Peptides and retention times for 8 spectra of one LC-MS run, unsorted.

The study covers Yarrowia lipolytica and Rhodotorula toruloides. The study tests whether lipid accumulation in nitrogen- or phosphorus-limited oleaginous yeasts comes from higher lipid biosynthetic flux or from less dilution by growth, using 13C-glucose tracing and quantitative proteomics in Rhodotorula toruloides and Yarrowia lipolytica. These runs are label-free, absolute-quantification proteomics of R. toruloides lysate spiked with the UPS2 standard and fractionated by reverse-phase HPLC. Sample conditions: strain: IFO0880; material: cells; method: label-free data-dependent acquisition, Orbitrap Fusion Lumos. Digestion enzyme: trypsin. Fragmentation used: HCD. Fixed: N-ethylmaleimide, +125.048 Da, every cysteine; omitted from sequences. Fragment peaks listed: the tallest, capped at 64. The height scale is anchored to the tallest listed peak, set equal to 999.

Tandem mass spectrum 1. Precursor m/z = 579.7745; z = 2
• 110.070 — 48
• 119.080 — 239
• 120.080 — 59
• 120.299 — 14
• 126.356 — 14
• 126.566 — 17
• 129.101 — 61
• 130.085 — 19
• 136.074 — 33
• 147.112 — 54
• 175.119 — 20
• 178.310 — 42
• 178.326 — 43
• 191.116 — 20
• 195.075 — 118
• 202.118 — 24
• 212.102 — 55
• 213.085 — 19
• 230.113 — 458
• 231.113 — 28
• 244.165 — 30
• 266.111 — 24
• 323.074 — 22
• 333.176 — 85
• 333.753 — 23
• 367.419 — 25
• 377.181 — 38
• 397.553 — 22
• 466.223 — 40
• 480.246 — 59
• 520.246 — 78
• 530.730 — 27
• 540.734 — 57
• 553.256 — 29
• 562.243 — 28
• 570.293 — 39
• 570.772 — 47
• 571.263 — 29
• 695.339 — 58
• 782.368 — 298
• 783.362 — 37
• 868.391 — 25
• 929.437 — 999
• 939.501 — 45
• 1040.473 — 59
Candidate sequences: {"TQFSNTFGEK": 0.99}
Fragment assignments:
• 110.070 — 48 <?>
• 119.080 — 239 <?>
• 120.080 — 59 <imm(F)>
• 120.299 — 14 <?>
• 126.356 — 14 <?>
• 126.566 — 17 <?>
• 129.101 — 61 <y1-H2O>
• 130.085 — 19 <y1-NH3>
• 136.074 — 33 <?>
• 147.112 — 54 <y1>
• 175.119 — 20 <?>
• 178.310 — 42 <?>
• 178.326 — 43 <?>
• 191.116 — 20 <?>
• 195.075 — 118 <?>
• 202.118 — 24 <a2>
• 212.102 — 55 <b2-H2O>
• 213.085 — 19 <b2-NH3>
• 230.113 — 458 <b2>
• 231.113 — 28 <b2+i>
• 244.165 — 30 <?>
• 266.111 — 24 <?>
• 323.074 — 22 <?>
• 333.176 — 85 <y3>
• 333.753 — 23 <?>
• 367.419 — 25 <?>
• 377.181 — 38 <b3>
• 397.553 — 22 <?>
• 466.223 — 40 <?>
• 480.246 — 59 <y4>
• 520.246 — 78 <y9-H2O²⁺>
• 530.730 — 27 <?>
• 540.734 — 57 <?>
• 553.256 — 29 <?>
• 562.243 — 28 <?>
• 570.293 — 39 <?>
• 570.772 — 47 <p-H2O²⁺>
• 571.263 — 29 <p-NH3²⁺>
• 695.339 — 58 <y6>
• 782.368 — 298 <y7>
• 783.362 — 37 <?>
• 868.391 — 25 <?>
• 929.437 — 999 <y8>
• 939.501 — 45 <?>
• 1040.473 — 59 <y9-NH3>
RT: 36.7 min

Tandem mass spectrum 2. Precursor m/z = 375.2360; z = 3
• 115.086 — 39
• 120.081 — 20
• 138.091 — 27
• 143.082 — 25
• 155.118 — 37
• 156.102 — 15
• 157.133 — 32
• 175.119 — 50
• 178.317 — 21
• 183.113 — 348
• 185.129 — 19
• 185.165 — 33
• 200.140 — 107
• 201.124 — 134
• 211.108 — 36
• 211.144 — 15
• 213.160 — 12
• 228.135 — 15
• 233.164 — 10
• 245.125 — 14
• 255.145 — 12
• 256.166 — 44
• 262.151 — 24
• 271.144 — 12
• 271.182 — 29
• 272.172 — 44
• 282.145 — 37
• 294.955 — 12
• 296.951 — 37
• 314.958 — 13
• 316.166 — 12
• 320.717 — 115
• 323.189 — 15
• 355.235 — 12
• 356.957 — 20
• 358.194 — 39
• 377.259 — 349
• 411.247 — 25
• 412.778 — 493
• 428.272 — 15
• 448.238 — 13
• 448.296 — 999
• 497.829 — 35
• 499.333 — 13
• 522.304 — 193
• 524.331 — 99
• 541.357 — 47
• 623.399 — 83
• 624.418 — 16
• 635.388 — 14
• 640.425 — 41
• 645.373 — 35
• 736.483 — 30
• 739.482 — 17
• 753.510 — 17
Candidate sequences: {"EVAALVLRPR": 0.99}
Fragment assignments:
• 115.086 — 39 <int. AA-CO>
• 120.081 — 20 <?>
• 138.091 — 27 <?>
• 143.082 — 25 <int. AA>
• 155.118 — 37 <?>
• 156.102 — 15 <?>
• 157.133 — 32 <int. AL-CO>
• 175.119 — 50 <y1>
• 178.317 — 21 <?>
• 183.113 — 348 <?>
• 185.129 — 19 <int. AL>
• 185.165 — 33 <int. LV-CO>
• 200.140 — 107 <?>
• 201.124 — 134 <a2>
• 211.108 — 36 <b2-H2O>
• 211.144 — 15 <?>
• 213.160 — 12 <int. LV>
• 228.135 — 15 <?>
• 233.164 — 10 <?>
• 245.125 — 14 <?>
• 255.145 — 12 <y2-NH3>
• 256.166 — 44 <int. AAL>
• 262.151 — 24 <?>
• 271.144 — 12 <?>
• 271.182 — 29 <y4²⁺>
• 272.172 — 44 <y2>
• 282.145 — 37 <b3-H2O>
• 294.955 — 12 <?>
• 296.951 — 37 <?>
• 314.958 — 13 <?>
• 316.166 — 12 <?>
• 320.717 — 115 <y5²⁺>
• 323.189 — 15 <?>
• 355.235 — 12 <int. VAAL>
• 356.957 — 20 <?>
• 358.194 — 39 <?>
• 377.259 — 349 <y6²⁺>
• 411.247 — 25 <y3-NH3>
• 412.778 — 493 <y7²⁺>
• 428.272 — 15 <y3>
• 448.238 — 13 <?>
• 448.296 — 999 <y8²⁺>
• 497.829 — 35 <y9²⁺>
• 499.333 — 13 <?>
• 522.304 — 193 <?>
• 524.331 — 99 <y4-NH3>
• 541.357 — 47 <y4>
• 623.399 — 83 <y5-NH3>
• 624.418 — 16 <?>
• 635.388 — 14 <?>
• 640.425 — 41 <y5>
• 645.373 — 35 <?>
• 736.483 — 30 <y6-NH3>
• 739.482 — 17 <?>
• 753.510 — 17 <y6>
RT: 46.9 min

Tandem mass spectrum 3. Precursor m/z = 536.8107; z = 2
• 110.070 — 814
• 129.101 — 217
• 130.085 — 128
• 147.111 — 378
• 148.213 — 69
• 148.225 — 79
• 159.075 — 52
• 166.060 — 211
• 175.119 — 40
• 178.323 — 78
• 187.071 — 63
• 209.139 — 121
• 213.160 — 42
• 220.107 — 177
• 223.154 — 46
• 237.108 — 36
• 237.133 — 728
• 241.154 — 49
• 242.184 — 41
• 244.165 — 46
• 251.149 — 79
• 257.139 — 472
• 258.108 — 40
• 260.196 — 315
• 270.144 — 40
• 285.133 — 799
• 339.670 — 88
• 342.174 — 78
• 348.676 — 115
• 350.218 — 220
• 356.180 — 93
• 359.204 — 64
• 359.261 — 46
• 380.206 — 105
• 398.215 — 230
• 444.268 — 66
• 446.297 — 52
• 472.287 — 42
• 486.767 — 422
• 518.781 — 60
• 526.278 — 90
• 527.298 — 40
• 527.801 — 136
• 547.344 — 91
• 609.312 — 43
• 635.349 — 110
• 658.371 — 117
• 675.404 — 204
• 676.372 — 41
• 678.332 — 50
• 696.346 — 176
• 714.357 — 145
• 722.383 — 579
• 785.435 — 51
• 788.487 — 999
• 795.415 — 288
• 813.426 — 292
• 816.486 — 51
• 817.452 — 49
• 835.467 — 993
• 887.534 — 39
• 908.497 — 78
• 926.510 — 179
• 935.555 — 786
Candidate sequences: {"HFIQTSVLK": 0.99}
Fragment assignments:
• 110.070 — 814 <imm(H)>
• 129.101 — 217 <y1-H2O>
• 130.085 — 128 <y1-NH3>
• 147.111 — 378 <y1>
• 148.213 — 69 <?>
• 148.225 — 79 <?>
• 159.075 — 52 <?>
• 166.060 — 211 <?>
• 175.119 — 40 <?>
• 178.323 — 78 <?>
• 187.071 — 63 <?>
• 209.139 — 121 <?>
• 213.160 — 42 <int. VL>
• 220.107 — 177 <?>
• 223.154 — 46 <?>
• 237.108 — 36 <?>
• 237.133 — 728 <?>
• 241.154 — 49 <?>
• 242.184 — 41 <y2-H2O>
• 244.165 — 46 <?>
• 251.149 — 79 <?>
• 257.139 — 472 <a2>
• 258.108 — 40 <?>
• 260.196 — 315 <y2>
• 270.144 — 40 <?>
• 285.133 — 799 <b2>
• 339.670 — 88 <?>
• 342.174 — 78 <?>
• 348.676 — 115 <b6-H2O²⁺>
• 350.218 — 220 <?>
• 356.180 — 93 <?>
• 359.204 — 64 <?>
• 359.261 — 46 <y3>
• 380.206 — 105 <b3-H2O>
• 398.215 — 230 <b3>
• 444.268 — 66 <?>
• 446.297 — 52 <y4>
• 472.287 — 42 <?>
• 486.767 — 422 <?>
• 518.781 — 60 <?>
• 526.278 — 90 <b4>
• 527.298 — 40 <?>
• 527.801 — 136 <p-H2O²⁺>
• 547.344 — 91 <y5>
• 609.312 — 43 <b5-H2O>
• 635.349 — 110 <?>
• 658.371 — 117 <y6-NH3>
• 675.404 — 204 <y6>
• 676.372 — 41 <?>
• 678.332 — 50 <?>
• 696.346 — 176 <b6-H2O>
• 714.357 — 145 <b6>
• 722.383 — 579 <?>
• 785.435 — 51 <a7>
• 788.487 — 999 <y7>
• 795.415 — 288 <b7-H2O>
• 813.426 — 292 <b7>
• 816.486 — 51 <?>
• 817.452 — 49 <?>
• 835.467 — 993 <?>
• 887.534 — 39 <?>
• 908.497 — 78 <b8-H2O>
• 926.510 — 179 <b8>
• 935.555 — 786 <y8>
RT: 40.9 min

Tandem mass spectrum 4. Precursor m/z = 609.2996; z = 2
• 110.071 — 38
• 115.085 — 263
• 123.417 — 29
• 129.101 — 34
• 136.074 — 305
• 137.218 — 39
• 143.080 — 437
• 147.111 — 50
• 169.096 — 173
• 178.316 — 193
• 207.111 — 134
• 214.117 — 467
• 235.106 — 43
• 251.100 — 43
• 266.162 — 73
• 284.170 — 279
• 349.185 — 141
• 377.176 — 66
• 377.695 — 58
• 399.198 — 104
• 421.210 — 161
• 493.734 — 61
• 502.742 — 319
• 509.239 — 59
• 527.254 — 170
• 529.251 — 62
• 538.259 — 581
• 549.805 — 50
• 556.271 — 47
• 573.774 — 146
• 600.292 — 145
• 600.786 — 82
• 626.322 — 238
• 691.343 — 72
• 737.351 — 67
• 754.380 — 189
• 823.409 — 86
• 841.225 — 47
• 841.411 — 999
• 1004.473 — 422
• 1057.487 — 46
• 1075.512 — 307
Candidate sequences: {"AAAYSQVQDHK": 0.99}
Fragment assignments:
• 110.071 — 38 <imm(H)>
• 115.085 — 263 <a2>
• 123.417 — 29 <?>
• 129.101 — 34 <y1-H2O>
• 136.074 — 305 <imm(Y)>
• 137.218 — 39 <?>
• 143.080 — 437 <b2>
• 147.111 — 50 <y1>
• 169.096 — 173 <?>
• 178.316 — 193 <?>
• 207.111 — 134 <int. AY-CO>
• 214.117 — 467 <b3>
• 235.106 — 43 <int. AY>
• 251.100 — 43 <int. YS>
• 266.162 — 73 <?>
• 284.170 — 279 <y2>
• 349.185 — 141 <a4>
• 377.176 — 66 <b4>
• 377.695 — 58 <y6²⁺>
• 399.198 — 104 <y3>
• 421.210 — 161 <y7²⁺>
• 493.734 — 61 <y8-H2O²⁺>
• 502.742 — 319 <y8²⁺>
• 509.239 — 59 <y4-H2O>
• 527.254 — 170 <y4>
• 529.251 — 62 <y9-H2O²⁺>
• 538.259 — 581 <y9²⁺>
• 549.805 — 50 <?>
• 556.271 — 47 <?>
• 573.774 — 146 <y10²⁺>
• 600.292 — 145 <p-H2O²⁺>
• 600.786 — 82 <p-NH3²⁺>
• 626.322 — 238 <y5>
• 691.343 — 72 <b7>
• 737.351 — 67 <y6-NH3>
• 754.380 — 189 <y6>
• 823.409 — 86 <y7-H2O>
• 841.225 — 47 <?>
• 841.411 — 999 <y7>
• 1004.473 — 422 <y8>
• 1057.487 — 46 <y9-H2O>
• 1075.512 — 307 <y9>
RT: 15.8 min

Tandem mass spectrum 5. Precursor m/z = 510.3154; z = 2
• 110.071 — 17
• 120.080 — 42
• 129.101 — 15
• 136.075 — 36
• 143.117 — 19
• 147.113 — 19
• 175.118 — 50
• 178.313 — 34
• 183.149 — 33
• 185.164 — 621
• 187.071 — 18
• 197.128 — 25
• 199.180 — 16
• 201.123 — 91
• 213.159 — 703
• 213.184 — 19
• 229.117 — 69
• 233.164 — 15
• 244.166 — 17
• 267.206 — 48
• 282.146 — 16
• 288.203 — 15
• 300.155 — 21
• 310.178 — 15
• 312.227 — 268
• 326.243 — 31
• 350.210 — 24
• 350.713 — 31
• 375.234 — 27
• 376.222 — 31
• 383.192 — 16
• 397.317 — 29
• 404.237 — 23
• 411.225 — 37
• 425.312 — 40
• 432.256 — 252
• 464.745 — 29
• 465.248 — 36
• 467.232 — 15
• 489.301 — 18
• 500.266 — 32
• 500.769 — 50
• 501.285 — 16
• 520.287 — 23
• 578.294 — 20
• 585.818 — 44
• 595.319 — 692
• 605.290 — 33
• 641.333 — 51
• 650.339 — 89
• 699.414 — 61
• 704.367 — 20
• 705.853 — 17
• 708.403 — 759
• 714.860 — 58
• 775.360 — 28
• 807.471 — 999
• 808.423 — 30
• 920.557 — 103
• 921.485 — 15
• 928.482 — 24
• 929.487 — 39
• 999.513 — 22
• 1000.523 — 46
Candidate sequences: {"VLVLYGSLR": 0.99}
Fragment assignments:
• 110.071 — 17 <?>
• 120.080 — 42 <?>
• 129.101 — 15 <?>
• 136.075 — 36 <imm(Y)>
• 143.117 — 19 <?>
• 147.113 — 19 <?>
• 175.118 — 50 <y1>
• 178.313 — 34 <?>
• 183.149 — 33 <?>
• 185.164 — 621 <a2>
• 187.071 — 18 <?>
• 197.128 — 25 <?>
• 199.180 — 16 <?>
• 201.123 — 91 <int. SL>
• 213.159 — 703 <b2>
• 213.184 — 19 <?>
• 229.117 — 69 <?>
• 233.164 — 15 <?>
• 244.166 — 17 <?>
• 267.206 — 48 <?>
• 282.146 — 16 <?>
• 288.203 — 15 <y2>
• 300.155 — 21 <?>
• 310.178 — 15 <?>
• 312.227 — 268 <b3>
• 326.243 — 31 <int. LVL>
• 350.210 — 24 <?>
• 350.713 — 31 <?>
• 375.234 — 27 <y3>
• 376.222 — 31 <int. VLY>
• 383.192 — 16 <?>
• 397.317 — 29 <a4>
• 404.237 — 23 <y7²⁺>
• 411.225 — 37 <?>
• 425.312 — 40 <b4>
• 432.256 — 252 <y4>
• 464.745 — 29 <?>
• 465.248 — 36 <?>
• 467.232 — 15 <?>
• 489.301 — 18 <?>
• 500.266 — 32 <?>
• 500.769 — 50 <?>
• 501.285 — 16 <?>
• 520.287 — 23 <?>
• 578.294 — 20 <y5-NH3>
• 585.818 — 44 <?>
• 595.319 — 692 <y5>
• 605.290 — 33 <?>
• 641.333 — 51 <?>
• 650.339 — 89 <?>
• 699.414 — 61 <?>
• 704.367 — 20 <?>
• 705.853 — 17 <?>
• 708.403 — 759 <y6>
• 714.860 — 58 <?>
• 775.360 — 28 <?>
• 807.471 — 999 <y7>
• 808.423 — 30 <?>
• 920.557 — 103 <y8>
• 921.485 — 15 <?>
• 928.482 — 24 <?>
• 929.487 — 39 <?>
• 999.513 — 22 <?>
• 1000.523 — 46 <?>
RT: 62.2 min

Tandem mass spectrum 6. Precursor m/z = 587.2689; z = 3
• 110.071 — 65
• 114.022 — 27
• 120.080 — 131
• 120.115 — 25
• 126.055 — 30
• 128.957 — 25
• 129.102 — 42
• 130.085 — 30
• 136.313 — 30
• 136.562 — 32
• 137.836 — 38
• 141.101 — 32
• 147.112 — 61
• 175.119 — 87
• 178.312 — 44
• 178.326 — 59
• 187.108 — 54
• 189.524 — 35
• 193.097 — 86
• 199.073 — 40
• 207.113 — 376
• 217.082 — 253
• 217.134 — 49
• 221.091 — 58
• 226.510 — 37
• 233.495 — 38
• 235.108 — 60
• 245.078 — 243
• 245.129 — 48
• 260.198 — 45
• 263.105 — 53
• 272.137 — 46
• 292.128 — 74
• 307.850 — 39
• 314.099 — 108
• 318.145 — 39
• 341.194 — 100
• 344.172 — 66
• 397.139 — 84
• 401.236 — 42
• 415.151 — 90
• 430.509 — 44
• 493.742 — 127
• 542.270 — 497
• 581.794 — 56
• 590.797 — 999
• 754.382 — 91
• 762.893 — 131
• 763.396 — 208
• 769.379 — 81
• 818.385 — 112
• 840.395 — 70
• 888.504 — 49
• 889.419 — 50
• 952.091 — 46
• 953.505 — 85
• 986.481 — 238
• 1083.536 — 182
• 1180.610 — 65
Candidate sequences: {"DESTFPPPAGASFDGHK": 0.99}
Fragment assignments:
• 110.071 — 65 <imm(H)>
• 114.022 — 27 <?>
• 120.080 — 131 <imm(F)>
• 120.115 — 25 <?>
• 126.055 — 30 <?>
• 128.957 — 25 <?>
• 129.102 — 42 <y1-H2O>
• 130.085 — 30 <y1-NH3>
• 136.313 — 30 <?>
• 136.562 — 32 <?>
• 137.836 — 38 <?>
• 141.101 — 32 <?>
• 147.112 — 61 <y1>
• 175.119 — 87 <?>
• 178.312 — 44 <?>
• 178.326 — 59 <?>
• 187.108 — 54 <?>
• 189.524 — 35 <?>
• 193.097 — 86 <?>
• 199.073 — 40 <?>
• 207.113 — 376 <int. SF-CO>
• 217.082 — 253 <a2>
• 217.134 — 49 <int. FP-CO>
• 221.091 — 58 <?>
• 226.510 — 37 <?>
• 233.495 — 38 <?>
• 235.108 — 60 <int. SF>
• 245.078 — 243 <b2>
• 245.129 — 48 <int. FP>
• 260.198 — 45 <?>
• 263.105 — 53 <int. FD>
• 272.137 — 46 <?>
• 292.128 — 74 <?>
• 307.850 — 39 <?>
• 314.099 — 108 <b3-H2O>
• 318.145 — 39 <?>
• 341.194 — 100 <y3>
• 344.172 — 66 <?>
• 397.139 — 84 <?>
• 401.236 — 42 <?>
• 415.151 — 90 <b4-H2O>
• 430.509 — 44 <?>
• 493.742 — 127 <y10²⁺>
• 542.270 — 497 <y11²⁺>
• 581.794 — 56 <y12-H2O²⁺>
• 590.797 — 999 <y12²⁺>
• 754.382 — 91 <?>
• 762.893 — 131 <?>
• 763.396 — 208 <?>
• 769.379 — 81 <?>
• 818.385 — 112 <y8>
• 840.395 — 70 <?>
• 888.504 — 49 <?>
• 889.419 — 50 <y9>
• 952.091 — 46 <?>
• 953.505 — 85 <?>
• 986.481 — 238 <y10>
• 1083.536 — 182 <y11>
• 1180.610 — 65 <?>
RT: 48.1 min

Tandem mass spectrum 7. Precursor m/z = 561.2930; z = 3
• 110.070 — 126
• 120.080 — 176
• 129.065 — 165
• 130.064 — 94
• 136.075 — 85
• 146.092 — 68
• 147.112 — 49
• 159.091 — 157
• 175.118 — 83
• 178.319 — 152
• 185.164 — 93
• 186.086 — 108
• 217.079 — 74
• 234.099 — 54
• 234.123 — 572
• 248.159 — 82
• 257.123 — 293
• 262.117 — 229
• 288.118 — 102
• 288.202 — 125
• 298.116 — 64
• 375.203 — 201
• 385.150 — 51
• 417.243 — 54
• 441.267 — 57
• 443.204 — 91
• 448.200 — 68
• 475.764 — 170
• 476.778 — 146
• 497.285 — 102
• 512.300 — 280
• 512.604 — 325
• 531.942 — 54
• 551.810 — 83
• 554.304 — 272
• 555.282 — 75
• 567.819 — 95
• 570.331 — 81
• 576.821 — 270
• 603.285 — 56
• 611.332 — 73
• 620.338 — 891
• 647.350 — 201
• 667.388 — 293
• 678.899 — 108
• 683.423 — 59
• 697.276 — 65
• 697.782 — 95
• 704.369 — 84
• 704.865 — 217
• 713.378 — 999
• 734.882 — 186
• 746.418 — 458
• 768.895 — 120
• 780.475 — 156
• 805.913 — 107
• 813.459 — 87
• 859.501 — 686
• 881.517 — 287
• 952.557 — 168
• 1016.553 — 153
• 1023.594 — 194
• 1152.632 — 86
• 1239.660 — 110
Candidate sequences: {"AGQWSEAATLLHELR": 0.99}
Fragment assignments:
• 110.070 — 126 <imm(H)>
• 120.080 — 176 <?>
• 129.065 — 165 <b2>
• 130.064 — 94 <?>
• 136.075 — 85 <?>
• 146.092 — 68 <?>
• 147.112 — 49 <?>
• 159.091 — 157 <imm(W)>
• 175.118 — 83 <y1>
• 178.319 — 152 <?>
• 185.164 — 93 <?>
• 186.086 — 108 <int. GQ>
• 217.079 — 74 <int. SE>
• 234.099 — 54 <?>
• 234.123 — 572 <?>
• 248.159 — 82 <?>
• 257.123 — 293 <b3>
• 262.117 — 229 <?>
• 288.118 — 102 <int. SEA>
• 288.202 — 125 <y2>
• 298.116 — 64 <?>
• 375.203 — 201 <?>
• 385.150 — 51 <?>
• 417.243 — 54 <y3>
• 441.267 — 57 <y7²⁺>
• 443.204 — 91 <b4>
• 448.200 — 68 <?>
• 475.764 — 170 <?>
• 476.778 — 146 <y8²⁺>
• 497.285 — 102 <?>
• 512.300 — 280 <y9²⁺>
• 512.604 — 325 <?>
• 531.942 — 54 <?>
• 551.810 — 83 <?>
• 554.304 — 272 <y4>
• 555.282 — 75 <p-H2O³⁺>
• 567.819 — 95 <y10-H2O²⁺>
• 570.331 — 81 <?>
• 576.821 — 270 <y10²⁺>
• 603.285 — 56 <?>
• 611.332 — 73 <y11-H2O²⁺>
• 620.338 — 891 <y11²⁺>
• 647.350 — 201 <?>
• 667.388 — 293 <y5>
• 678.899 — 108 <?>
• 683.423 — 59 <?>
• 697.276 — 65 <?>
• 697.782 — 95 <?>
• 704.369 — 84 <y12-H2O²⁺>
• 704.865 — 217 <y12-NH3²⁺>
• 713.378 — 999 <y12²⁺>
• 734.882 — 186 <?>
• 746.418 — 458 <?>
• 768.895 — 120 <y13-NH3²⁺>
• 780.475 — 156 <y6>
• 805.913 — 107 <y14²⁺>
• 813.459 — 87 <?>
• 859.501 — 686 <?>
• 881.517 — 287 <y7>
• 952.557 — 168 <y8>
• 1016.553 — 153 <?>
• 1023.594 — 194 <y9>
• 1152.632 — 86 <y10>
• 1239.660 — 110 <y11>
Further peaks fit a co-eluting peptide: NFLVNWVTK/2 at m/z 560.81, with y1 147.112, y2 248.159, b2 262.117, b3 375.203, y5 647.350, y6 746.418, y7 859.501
RT: 74.3 min

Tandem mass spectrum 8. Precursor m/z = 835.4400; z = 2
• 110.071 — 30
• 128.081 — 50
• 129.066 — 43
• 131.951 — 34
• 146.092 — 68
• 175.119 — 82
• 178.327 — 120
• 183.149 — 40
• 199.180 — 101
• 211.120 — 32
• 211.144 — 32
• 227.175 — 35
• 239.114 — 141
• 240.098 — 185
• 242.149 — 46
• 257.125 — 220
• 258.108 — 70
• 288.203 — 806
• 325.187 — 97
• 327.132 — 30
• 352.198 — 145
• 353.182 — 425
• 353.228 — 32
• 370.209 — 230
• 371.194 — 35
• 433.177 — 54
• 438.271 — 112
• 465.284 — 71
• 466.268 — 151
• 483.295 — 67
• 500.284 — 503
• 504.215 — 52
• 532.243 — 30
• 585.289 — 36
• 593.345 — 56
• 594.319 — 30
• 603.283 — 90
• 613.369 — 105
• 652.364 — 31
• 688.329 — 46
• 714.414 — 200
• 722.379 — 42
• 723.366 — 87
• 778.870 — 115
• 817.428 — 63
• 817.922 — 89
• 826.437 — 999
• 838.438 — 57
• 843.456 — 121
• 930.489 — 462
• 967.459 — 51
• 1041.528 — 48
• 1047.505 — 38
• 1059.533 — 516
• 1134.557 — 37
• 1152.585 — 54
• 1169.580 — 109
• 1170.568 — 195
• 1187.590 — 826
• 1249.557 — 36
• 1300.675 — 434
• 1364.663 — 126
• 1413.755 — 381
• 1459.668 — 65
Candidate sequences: {"QQLIQESETLPDIR": 0.99}
Fragment assignments:
• 110.071 — 30 <?>
• 128.081 — 50 <?>
• 129.066 — 43 <?>
• 131.951 — 34 <?>
• 146.092 — 68 <?>
• 175.119 — 82 <y1>
• 178.327 — 120 <?>
• 183.149 — 40 <int. LP-CO>
• 199.180 — 101 <int. LI-CO>
• 211.120 — 32 <?>
• 211.144 — 32 <int. LP>
• 227.175 — 35 <int. LI>
• 239.114 — 141 <b2-H2O>
• 240.098 — 185 <b2-NH3>
• 242.149 — 46 <int. QL>
• 257.125 — 220 <b2>
• 258.108 — 70 <int. QE>
• 288.203 — 806 <y2>
• 325.187 — 97 <?>
• 327.132 — 30 <?>
• 352.198 — 145 <b3-H2O>
• 353.182 — 425 <b3-NH3>
• 353.228 — 32 <?>
• 370.209 — 230 <b3>
• 371.194 — 35 <int. IQE>
• 433.177 — 54 <?>
• 438.271 — 112 <?>
• 465.284 — 71 <b4-H2O>
• 466.268 — 151 <b4-NH3>
• 483.295 — 67 <b4>
• 500.284 — 503 <y4>
• 504.215 — 52 <?>
• 532.243 — 30 <?>
• 585.289 — 36 <y10-H2O²⁺>
• 593.345 — 56 <b5-H2O>
• 594.319 — 30 <b5-NH3>
• 603.283 — 90 <?>
• 613.369 — 105 <y5>
• 652.364 — 31 <?>
• 688.329 — 46 <?>
• 714.414 — 200 <y6>
• 722.379 — 42 <b6-H2O>
• 723.366 — 87 <b6-NH3>
• 778.870 — 115 <?>
• 817.428 — 63 <?>
• 817.922 — 89 <?>
• 826.437 — 999 <p-H2O²⁺>
• 838.438 — 57 <?>
• 843.456 — 121 <y7>
• 930.489 — 462 <y8>
• 967.459 — 51 <?>
• 1041.528 — 48 <y9-H2O>
• 1047.505 — 38 <?>
• 1059.533 — 516 <y9>
• 1134.557 — 37 <?>
• 1152.585 — 54 <b10-H2O>
• 1169.580 — 109 <y10-H2O>
• 1170.568 — 195 <y10-NH3>
• 1187.590 — 826 <y10>
• 1249.557 — 36 <?>
• 1300.675 — 434 <y11>
• 1364.663 — 126 <b12-H2O>
• 1413.755 — 381 <y12>
• 1459.668 — 65 <?>
RT: 62.7 min